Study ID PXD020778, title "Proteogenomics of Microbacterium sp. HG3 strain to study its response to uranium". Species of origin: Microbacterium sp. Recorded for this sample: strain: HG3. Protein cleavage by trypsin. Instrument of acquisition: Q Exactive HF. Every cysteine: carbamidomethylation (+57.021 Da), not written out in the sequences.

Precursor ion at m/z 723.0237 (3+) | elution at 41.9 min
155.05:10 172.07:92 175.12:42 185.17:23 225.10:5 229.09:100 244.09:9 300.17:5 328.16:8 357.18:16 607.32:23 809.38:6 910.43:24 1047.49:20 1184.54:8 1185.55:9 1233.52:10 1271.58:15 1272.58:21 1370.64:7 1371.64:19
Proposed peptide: NGGVDGALIVSHHTSDAFVDR
Match confidence: 99%
Theoretical neutral mass: 2166.0454 Da
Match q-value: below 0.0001
Measured neutral mass: 2166.049 Da
Residues whose order the peaks leave open: N1-G2, D5-I9, S15-D16, A17-D20
Marked peaks: b3 229.09 | b2 172.07 | y1 175.12 | y8 910.43 | y5 607.32 | y11 isotope 1272.58 | y9 1047.49 | internal DGAL 357.18 | y11 1271.58 | b2-NH3 155.05 | internal DGA 244.09 | y10 1184.54 | b4 328.16 | y12 1370.64 | y7 809.38 | internal SH 225.10 | a4 300.17